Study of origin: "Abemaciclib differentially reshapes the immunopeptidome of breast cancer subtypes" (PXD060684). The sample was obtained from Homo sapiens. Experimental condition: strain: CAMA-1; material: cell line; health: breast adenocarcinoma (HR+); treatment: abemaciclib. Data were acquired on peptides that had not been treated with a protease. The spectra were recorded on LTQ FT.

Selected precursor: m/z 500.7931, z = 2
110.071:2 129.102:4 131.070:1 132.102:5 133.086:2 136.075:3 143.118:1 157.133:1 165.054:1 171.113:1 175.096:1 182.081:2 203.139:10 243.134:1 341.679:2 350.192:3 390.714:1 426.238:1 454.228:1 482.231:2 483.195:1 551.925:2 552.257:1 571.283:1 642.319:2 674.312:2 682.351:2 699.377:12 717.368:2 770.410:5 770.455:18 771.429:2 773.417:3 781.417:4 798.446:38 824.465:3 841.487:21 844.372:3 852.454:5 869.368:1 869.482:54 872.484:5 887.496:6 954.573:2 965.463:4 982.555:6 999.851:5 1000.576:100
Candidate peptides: {"KVREGEVAL": "90%", "KNTNQIVAI": "5%"}
Modified residues: none
Formula: C43H77N13O14
Theoretical neutral mass: 999.5713 Da
Error: +0.4 ppm
Backbone bonds with an ion: 5 of 8
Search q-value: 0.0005
Taxon: Homo sapiens
Identified fragments for the leading candidate: y1 at 132.102, y2 at 203.139, y7 at 773.417, y8 at 872.484, b6 at 699.377, b6^2 at 350.192, b7 at 798.446, b8 at 869.482, b6-NH3 at 682.351, b6-NH3^2 at 341.679, b7-NH3 at 781.417, b8-NH3 at 852.454, b8-H2O^2 at 426.238, a7 at 770.455, a8 at 841.487, precursor at 1000.576, internal VA-CO at 143.118, internal VA at 171.113